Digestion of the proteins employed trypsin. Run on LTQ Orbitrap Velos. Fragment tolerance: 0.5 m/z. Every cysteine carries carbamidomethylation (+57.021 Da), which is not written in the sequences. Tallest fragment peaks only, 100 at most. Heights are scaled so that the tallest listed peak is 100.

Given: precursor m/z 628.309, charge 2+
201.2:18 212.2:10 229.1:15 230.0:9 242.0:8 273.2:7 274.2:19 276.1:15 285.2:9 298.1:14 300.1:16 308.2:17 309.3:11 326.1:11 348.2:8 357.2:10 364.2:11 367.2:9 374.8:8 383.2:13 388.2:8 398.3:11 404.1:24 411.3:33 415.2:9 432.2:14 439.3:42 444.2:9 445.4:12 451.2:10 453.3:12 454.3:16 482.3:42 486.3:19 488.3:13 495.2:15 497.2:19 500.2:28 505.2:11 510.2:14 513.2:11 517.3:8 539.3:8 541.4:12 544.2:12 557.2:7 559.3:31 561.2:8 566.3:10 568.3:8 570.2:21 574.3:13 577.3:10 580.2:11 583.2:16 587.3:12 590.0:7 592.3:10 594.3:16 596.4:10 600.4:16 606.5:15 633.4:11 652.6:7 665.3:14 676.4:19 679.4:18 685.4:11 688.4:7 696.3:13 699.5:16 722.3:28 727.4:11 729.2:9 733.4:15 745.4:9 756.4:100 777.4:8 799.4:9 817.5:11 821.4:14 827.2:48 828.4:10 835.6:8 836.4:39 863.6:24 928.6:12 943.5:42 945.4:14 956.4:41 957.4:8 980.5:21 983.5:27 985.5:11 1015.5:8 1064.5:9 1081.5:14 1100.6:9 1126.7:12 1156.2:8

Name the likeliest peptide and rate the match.
#1 SLVEAGEMYTR - 99%

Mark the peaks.
y6	756.4
y7	827.2
y3	439.3
b5-H2O	482.3
y8	956.4
b4-H2O	411.3
b5	500.2
y4	570.2
b9	980.5
b2	201.2
b3	300.1
y2	276.1
b10	1081.5
b8-H2O	799.4
b6-H2O	539.3
y8 M+1	957.4
b6	557.2

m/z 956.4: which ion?
The annotation at m/z 956.4 is y8, which stands for the last 8 residues (EAGEMYTR), charge 1+.